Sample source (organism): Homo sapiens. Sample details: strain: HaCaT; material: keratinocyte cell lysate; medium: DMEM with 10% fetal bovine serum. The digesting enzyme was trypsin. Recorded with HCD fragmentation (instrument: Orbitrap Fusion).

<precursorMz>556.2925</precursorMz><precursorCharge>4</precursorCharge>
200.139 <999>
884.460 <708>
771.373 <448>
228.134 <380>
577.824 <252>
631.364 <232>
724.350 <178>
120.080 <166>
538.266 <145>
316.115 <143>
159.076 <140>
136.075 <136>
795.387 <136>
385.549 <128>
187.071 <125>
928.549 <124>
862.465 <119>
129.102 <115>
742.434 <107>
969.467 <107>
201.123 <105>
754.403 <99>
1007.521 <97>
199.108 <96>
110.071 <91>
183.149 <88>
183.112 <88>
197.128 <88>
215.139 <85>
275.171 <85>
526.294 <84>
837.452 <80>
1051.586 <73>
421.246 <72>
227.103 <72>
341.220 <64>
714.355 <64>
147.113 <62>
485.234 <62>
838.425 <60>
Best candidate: MGQRPAAGAEVPESVFLHLGR (prob. 60%); or something unlisted (prob. 40%)
Explained peaks: Imm-H at 110.07; Imm-F at 120.08; y(10)+++ at 385.55; b(10)++ at 485.23; y(10)++ at 577.82; y(6) at 742.43; y(8) at 928.55; b(10) at 969.47